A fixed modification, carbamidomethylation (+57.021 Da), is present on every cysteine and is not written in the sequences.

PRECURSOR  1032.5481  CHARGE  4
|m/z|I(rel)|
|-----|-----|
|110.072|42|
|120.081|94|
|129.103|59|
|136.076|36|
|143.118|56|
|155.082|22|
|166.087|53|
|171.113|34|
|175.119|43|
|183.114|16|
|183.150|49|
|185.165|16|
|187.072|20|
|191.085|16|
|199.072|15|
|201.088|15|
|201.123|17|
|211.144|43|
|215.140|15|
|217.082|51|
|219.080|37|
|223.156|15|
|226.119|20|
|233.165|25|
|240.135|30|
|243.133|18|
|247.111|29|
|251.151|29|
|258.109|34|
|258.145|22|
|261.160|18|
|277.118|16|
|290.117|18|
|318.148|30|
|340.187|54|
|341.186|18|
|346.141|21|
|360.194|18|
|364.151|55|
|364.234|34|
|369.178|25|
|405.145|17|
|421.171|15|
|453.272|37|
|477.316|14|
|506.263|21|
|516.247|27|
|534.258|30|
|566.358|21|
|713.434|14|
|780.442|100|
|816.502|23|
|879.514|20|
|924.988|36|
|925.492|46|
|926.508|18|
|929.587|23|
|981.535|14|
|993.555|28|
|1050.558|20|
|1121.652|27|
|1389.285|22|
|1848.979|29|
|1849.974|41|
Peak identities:
110.072 → H immonium
120.081 → F immonium
136.076 → Y immonium
143.118 → a2
171.113 → b2
175.119 → y1
240.135 → b3-H2O
258.109 → internal AAD
258.145 → b3
290.117 → internal M[+15.9949]AA
318.148 → internal VM[+15.9949]A
340.187 → internal EPL
346.141 → internal SEF-H2O
360.194 → internal IVM[+15.9949]
364.151 → internal SEF
364.234 → internal ILH
369.178 → b4-H2O
405.145 → internal M[+15.9949]AAD
453.272 → internal PLEI
506.263 → a5
516.247 → b5-H2O
534.258 → b5
566.358 → internal PLEII
780.442 → y6
879.514 → y7
924.988 → y15^2
925.492 → y15^2+i
981.535 → y16^2
993.555 → y8
1121.652 → y9
1389.285 → y23^2
1848.979 → y15
1849.974 → y15+i
Rank 1: GISEFIVM[+15.9949]AADAEPLEIILHLPLLCEDKNVPYVFVR
Chance of being right: 0.90
Chemical formula: C190H300N44O54S2
Precursor mass error: +2.7 ppm
Backbone bonds with an ion: 11 of 35
Protein's organism: Homo sapiens
Measured neutral mass: 4126.163 Da

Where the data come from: Biological source: Homo sapiens. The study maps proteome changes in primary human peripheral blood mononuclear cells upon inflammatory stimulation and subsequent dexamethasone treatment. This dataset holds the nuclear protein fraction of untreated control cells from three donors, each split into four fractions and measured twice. Experimental condition: material: peripheral blood mononuclear cells; treatment: untreated control; extract: nuclear proteins; method: Q Exactive LC-MS/MS. enzyme=trypsin. Ion dissociation was performed by HCD.